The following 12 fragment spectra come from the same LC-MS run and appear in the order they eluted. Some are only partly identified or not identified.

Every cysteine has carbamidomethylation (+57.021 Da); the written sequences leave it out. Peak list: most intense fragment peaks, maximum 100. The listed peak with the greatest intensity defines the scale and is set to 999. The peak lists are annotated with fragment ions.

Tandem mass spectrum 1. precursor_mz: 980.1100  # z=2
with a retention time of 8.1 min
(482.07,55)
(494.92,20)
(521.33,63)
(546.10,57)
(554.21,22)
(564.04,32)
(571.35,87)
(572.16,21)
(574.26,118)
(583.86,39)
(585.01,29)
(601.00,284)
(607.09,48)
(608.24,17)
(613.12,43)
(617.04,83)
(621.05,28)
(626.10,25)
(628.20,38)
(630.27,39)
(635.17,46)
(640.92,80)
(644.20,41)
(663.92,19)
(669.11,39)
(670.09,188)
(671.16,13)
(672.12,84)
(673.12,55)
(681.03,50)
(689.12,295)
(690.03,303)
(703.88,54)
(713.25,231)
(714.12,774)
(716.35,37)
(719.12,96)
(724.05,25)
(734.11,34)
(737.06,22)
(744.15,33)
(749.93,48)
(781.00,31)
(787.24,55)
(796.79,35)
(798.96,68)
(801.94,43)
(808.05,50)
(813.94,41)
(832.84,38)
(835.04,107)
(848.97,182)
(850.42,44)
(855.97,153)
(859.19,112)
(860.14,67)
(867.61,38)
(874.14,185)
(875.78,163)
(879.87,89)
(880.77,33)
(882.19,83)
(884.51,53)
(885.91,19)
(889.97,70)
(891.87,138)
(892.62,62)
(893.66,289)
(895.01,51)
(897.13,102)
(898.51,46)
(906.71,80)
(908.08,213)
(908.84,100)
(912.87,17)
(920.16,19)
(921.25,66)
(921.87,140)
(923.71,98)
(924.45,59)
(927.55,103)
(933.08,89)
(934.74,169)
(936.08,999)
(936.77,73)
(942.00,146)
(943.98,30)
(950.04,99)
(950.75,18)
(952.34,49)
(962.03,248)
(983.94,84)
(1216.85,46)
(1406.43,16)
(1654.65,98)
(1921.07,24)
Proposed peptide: unidentified
Precursor neutral mass: 1958.205 Da

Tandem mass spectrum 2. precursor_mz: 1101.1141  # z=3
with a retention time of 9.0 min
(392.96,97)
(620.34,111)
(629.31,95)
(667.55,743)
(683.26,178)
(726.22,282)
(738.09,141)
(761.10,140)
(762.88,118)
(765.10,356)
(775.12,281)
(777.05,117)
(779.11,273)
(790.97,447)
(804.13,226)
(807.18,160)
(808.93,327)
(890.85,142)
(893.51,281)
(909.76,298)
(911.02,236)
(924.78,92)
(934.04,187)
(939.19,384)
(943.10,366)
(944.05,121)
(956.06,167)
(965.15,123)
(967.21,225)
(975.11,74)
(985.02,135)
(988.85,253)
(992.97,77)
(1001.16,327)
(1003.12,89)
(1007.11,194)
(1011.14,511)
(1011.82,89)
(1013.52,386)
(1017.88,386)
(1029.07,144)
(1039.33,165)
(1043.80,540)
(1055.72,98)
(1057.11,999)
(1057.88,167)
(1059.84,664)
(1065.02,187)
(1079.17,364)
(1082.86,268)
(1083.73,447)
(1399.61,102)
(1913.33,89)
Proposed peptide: unknown
Precursor neutral mass: 3300.320 Da

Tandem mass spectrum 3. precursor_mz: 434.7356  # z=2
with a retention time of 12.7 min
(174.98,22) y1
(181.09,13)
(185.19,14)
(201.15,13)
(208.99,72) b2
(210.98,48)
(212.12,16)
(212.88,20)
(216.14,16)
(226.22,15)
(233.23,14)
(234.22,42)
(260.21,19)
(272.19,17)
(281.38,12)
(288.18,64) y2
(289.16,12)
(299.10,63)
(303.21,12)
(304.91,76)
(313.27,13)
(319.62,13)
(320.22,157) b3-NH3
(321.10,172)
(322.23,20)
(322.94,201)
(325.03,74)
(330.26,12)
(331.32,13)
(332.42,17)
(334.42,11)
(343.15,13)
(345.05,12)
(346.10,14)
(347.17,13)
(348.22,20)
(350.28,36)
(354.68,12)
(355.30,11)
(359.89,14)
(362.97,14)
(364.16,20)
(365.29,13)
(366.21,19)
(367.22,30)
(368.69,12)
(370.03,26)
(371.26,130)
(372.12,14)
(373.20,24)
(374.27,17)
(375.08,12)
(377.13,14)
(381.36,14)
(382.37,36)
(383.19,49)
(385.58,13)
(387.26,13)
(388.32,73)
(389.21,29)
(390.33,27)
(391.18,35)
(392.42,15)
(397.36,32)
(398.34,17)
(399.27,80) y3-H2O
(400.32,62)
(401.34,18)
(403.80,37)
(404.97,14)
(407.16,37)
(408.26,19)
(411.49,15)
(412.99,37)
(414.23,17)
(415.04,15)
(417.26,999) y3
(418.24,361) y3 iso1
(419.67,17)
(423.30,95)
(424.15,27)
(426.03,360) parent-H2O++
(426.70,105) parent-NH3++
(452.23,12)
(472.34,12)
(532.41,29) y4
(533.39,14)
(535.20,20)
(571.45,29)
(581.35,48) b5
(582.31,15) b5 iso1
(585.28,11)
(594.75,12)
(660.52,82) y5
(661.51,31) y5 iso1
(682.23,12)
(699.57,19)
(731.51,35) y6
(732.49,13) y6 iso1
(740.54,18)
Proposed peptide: HAKDELR (65%)
Precursor neutral mass: 867.457 Da

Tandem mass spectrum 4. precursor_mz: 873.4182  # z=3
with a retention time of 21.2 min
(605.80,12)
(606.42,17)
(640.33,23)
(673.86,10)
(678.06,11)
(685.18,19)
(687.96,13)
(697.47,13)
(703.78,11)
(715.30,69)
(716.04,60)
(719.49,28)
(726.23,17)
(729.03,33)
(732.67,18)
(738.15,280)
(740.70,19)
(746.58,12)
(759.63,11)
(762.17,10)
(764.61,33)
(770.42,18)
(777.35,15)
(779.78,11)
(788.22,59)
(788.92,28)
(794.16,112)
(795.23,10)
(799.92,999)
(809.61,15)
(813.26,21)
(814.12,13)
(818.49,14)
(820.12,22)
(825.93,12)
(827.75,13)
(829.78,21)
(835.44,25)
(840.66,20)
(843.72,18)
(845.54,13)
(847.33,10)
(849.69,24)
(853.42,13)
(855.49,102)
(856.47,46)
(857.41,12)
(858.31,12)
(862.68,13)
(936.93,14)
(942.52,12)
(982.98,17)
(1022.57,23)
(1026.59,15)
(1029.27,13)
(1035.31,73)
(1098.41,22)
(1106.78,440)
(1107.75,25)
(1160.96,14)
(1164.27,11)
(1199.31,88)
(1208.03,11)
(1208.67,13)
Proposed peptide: no confident match
Precursor neutral mass: 2617.233 Da

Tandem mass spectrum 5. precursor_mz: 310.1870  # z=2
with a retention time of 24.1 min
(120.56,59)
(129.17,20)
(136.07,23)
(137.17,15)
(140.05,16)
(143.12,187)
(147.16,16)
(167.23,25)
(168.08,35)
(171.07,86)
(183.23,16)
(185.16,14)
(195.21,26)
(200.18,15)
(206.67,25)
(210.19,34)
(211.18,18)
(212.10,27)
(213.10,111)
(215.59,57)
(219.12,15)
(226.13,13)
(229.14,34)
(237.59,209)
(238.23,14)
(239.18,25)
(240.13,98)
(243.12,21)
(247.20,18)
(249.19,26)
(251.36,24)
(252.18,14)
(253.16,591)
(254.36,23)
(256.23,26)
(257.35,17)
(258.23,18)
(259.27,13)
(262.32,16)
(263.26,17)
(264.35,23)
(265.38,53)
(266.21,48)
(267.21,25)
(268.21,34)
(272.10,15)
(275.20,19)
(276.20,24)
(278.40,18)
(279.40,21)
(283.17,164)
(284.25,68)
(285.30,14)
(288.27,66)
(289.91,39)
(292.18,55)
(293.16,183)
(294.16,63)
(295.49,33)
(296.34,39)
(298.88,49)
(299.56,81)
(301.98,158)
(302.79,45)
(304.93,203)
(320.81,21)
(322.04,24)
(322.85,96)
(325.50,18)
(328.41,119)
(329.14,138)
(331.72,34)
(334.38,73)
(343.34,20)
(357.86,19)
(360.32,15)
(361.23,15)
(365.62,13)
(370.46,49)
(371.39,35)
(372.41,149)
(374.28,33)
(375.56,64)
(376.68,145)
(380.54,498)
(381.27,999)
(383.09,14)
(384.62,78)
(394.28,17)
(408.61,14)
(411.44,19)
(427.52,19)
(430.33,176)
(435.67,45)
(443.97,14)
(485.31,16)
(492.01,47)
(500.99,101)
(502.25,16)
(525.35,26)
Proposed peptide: no confident match
Precursor neutral mass: 618.359 Da

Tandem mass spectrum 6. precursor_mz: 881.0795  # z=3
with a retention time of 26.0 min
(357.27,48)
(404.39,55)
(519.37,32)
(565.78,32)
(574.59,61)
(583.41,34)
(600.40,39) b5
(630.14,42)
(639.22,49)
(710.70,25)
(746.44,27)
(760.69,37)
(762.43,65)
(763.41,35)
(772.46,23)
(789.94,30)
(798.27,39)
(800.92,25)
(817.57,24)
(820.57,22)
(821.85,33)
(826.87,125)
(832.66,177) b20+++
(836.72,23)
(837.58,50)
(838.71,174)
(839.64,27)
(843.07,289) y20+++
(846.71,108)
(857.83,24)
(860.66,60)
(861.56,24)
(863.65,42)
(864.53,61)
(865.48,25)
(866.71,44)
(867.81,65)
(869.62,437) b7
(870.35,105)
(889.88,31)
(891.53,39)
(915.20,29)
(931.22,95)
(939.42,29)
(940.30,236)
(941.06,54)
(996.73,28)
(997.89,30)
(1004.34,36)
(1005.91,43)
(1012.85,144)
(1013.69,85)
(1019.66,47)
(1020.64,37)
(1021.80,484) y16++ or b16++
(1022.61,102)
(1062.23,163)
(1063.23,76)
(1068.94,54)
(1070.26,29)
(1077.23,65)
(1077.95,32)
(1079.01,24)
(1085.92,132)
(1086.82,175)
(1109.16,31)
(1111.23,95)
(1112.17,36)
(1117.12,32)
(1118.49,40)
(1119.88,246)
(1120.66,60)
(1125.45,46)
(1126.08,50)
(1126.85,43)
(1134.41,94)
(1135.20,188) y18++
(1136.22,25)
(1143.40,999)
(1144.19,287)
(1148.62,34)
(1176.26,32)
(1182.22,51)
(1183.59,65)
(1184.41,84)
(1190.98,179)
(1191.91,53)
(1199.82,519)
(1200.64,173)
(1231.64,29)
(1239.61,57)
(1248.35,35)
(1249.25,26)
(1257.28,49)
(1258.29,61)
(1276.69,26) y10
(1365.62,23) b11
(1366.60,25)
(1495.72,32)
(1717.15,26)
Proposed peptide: DEQNIIRYDMSEYQKEHEVSK (40%)
Precursor neutral mass: 2640.217 Da

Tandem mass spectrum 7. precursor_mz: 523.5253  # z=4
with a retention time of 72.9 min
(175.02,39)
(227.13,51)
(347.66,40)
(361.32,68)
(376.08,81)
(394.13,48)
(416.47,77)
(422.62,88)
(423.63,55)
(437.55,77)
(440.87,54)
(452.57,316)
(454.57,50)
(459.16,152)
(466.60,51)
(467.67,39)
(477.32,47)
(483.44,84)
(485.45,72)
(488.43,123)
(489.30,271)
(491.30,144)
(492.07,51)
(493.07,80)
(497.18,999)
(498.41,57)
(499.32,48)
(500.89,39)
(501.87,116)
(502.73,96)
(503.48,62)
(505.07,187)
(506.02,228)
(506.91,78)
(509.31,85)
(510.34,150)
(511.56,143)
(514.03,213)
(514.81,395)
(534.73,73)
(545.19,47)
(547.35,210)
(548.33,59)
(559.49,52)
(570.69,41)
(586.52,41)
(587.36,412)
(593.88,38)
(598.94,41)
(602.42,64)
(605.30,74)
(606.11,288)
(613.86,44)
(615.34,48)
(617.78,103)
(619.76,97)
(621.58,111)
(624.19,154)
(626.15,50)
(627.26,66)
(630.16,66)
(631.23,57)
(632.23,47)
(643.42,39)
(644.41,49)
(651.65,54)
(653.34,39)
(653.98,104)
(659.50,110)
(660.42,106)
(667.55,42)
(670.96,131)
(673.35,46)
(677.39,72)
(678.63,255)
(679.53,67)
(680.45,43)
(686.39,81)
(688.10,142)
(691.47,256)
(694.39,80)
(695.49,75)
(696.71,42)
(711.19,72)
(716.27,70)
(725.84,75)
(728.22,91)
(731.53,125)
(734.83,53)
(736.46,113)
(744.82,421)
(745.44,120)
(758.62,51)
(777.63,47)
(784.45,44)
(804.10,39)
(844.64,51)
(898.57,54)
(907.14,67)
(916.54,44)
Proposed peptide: none found
Precursor neutral mass: 2090.072 Da

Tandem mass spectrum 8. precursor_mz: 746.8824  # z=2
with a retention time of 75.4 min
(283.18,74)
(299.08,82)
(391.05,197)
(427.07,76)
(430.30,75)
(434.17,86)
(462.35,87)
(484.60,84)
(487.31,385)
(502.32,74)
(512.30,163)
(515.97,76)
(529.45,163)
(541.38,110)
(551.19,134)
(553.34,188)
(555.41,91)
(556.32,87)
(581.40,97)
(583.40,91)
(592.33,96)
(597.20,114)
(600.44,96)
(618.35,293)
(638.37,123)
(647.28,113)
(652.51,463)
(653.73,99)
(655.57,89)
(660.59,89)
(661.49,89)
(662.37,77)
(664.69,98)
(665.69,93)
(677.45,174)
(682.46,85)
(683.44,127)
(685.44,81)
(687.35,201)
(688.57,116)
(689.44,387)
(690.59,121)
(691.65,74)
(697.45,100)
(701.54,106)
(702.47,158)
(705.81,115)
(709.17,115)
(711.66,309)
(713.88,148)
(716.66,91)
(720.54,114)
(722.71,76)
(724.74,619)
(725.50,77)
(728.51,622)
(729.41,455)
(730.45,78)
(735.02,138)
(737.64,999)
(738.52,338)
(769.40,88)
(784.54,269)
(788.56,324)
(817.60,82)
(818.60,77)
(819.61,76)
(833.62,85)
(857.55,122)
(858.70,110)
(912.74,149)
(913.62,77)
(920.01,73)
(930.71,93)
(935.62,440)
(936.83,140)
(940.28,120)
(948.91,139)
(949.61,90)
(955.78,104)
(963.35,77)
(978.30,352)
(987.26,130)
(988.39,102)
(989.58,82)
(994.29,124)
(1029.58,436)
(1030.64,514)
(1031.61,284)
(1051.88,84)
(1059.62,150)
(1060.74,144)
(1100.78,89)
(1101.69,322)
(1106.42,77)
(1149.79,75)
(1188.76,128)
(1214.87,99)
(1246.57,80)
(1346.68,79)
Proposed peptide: no confident match
Precursor neutral mass: 1491.750 Da

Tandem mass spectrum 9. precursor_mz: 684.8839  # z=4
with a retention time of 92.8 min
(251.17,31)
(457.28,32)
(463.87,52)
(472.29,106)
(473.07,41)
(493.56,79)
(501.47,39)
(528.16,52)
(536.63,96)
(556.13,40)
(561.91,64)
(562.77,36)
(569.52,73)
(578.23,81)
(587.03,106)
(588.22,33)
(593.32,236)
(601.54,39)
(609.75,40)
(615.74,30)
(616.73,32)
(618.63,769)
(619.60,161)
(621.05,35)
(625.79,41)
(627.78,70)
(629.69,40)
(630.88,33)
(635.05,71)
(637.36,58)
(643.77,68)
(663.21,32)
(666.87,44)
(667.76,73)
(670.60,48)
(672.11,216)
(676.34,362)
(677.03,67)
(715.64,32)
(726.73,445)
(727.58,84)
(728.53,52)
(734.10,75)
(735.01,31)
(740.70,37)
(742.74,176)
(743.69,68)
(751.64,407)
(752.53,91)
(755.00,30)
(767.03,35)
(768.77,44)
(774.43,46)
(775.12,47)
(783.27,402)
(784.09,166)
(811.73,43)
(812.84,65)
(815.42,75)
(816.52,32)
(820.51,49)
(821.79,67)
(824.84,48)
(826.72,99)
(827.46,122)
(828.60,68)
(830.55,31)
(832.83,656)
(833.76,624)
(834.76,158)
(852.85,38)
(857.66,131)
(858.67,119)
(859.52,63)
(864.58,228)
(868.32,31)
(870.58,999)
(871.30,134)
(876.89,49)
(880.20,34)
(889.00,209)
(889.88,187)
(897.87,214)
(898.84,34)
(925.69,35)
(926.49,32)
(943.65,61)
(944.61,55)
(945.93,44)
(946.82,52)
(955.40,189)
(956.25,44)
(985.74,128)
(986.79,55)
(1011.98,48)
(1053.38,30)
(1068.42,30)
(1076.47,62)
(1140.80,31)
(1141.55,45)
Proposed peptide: unidentified
Precursor neutral mass: 2735.506 Da

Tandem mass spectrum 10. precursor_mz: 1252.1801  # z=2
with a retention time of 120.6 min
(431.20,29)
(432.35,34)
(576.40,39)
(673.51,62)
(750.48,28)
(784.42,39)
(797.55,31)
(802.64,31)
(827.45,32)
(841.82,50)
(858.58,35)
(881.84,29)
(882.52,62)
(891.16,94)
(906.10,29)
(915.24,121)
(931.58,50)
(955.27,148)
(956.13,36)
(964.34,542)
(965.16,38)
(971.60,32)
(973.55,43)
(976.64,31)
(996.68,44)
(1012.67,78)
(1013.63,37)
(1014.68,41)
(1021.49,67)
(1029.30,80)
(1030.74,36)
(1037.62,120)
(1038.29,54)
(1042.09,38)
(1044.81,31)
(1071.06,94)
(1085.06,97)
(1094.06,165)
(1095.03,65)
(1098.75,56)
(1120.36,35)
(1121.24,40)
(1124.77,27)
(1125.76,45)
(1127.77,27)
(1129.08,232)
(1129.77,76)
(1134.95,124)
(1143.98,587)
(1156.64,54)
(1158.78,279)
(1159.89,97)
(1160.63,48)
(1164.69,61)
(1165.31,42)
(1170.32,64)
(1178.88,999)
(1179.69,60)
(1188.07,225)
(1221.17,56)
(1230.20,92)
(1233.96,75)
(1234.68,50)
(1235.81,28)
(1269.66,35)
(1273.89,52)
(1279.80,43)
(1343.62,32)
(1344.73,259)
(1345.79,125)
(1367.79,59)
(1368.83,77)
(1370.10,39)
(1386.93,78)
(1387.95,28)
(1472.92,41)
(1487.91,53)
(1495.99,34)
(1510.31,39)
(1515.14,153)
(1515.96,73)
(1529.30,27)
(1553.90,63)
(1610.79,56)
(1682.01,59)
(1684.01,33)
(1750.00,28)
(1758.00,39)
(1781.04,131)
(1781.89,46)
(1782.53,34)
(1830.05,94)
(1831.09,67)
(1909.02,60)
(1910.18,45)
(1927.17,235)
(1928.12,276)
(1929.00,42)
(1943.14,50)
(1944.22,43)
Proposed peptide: no peptide assigned
Precursor neutral mass: 2502.346 Da

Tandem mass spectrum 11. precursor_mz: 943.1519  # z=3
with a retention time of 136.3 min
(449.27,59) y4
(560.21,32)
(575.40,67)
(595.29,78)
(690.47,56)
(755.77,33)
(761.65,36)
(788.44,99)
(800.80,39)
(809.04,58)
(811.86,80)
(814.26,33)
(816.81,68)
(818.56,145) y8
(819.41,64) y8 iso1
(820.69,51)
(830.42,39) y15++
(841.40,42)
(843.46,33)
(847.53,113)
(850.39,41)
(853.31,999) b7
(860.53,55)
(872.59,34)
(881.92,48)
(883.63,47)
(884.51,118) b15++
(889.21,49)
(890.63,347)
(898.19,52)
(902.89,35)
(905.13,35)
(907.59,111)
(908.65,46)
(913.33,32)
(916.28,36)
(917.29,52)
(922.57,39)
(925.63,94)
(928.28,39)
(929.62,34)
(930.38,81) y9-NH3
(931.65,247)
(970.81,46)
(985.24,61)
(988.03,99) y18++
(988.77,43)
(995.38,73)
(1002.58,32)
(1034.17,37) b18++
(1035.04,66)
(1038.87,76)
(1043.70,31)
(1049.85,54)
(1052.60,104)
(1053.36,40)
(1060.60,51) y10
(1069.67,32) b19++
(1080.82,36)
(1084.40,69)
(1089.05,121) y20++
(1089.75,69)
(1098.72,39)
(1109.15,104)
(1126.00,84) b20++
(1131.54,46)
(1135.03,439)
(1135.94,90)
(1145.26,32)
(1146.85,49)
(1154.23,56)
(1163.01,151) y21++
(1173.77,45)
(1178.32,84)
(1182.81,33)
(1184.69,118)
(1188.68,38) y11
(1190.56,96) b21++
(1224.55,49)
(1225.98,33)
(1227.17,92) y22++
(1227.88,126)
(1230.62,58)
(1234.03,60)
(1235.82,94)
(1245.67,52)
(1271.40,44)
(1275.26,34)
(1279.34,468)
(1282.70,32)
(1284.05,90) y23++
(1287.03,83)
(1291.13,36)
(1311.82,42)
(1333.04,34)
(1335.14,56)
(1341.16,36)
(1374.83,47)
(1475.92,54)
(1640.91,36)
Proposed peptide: FNIEFTTVDTTKLEQIEGAIQSNTK (99%)
Monoisotopic mass: 2826.4287 Da
Mass error: +1.8 ppm
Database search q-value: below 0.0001
Protein match: cysteine-S-conjugate beta-lyase (NWMN_0350, A0A0H3K6W7)
Precursor neutral mass: 2826.434 Da
Stretches of unproven order: F1-N2, V8-T10, T11-E14, I16-E17, S22-K25

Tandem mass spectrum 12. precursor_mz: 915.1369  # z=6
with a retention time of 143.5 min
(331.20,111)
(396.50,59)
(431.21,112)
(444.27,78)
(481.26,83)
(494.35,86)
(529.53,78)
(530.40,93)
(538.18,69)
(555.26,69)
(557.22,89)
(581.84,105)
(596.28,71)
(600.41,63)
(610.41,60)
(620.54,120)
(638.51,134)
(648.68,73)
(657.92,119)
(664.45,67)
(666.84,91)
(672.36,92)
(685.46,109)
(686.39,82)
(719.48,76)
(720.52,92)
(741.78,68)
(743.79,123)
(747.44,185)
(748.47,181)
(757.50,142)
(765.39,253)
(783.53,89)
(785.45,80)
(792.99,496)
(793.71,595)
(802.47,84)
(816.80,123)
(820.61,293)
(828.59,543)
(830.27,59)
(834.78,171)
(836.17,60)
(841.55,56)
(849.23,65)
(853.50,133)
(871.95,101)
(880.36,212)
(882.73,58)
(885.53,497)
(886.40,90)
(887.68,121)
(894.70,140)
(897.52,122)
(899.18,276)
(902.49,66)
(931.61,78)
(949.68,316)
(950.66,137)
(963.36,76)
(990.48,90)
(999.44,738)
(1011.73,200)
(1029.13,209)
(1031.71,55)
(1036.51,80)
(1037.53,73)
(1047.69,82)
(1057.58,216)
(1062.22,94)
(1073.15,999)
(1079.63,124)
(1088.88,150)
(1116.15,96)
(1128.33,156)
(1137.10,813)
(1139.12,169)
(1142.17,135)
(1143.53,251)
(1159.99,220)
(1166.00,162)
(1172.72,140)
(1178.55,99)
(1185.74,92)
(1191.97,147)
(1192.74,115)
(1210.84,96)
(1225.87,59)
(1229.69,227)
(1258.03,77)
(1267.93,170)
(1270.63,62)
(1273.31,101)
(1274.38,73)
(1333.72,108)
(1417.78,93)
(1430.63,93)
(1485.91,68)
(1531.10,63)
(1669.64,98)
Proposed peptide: no peptide assigned
Precursor neutral mass: 5484.778 Da

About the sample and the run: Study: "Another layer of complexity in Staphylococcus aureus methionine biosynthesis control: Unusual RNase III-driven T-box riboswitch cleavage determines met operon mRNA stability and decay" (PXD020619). The biological source of the sample is Staphylococcus aureus subsp. aureus str. Newman. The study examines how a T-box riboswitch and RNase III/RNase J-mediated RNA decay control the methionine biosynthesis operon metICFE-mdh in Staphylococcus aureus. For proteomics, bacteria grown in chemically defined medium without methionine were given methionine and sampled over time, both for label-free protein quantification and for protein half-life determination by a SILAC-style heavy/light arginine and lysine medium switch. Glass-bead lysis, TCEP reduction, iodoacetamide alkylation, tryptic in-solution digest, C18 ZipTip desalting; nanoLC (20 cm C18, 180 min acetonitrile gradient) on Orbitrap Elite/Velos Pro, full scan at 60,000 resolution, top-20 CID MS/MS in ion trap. Proteins were subjected to digestion with trypsin. Ion dissociation was performed by CID. Fragment m/z values are accurate only to about 0.5.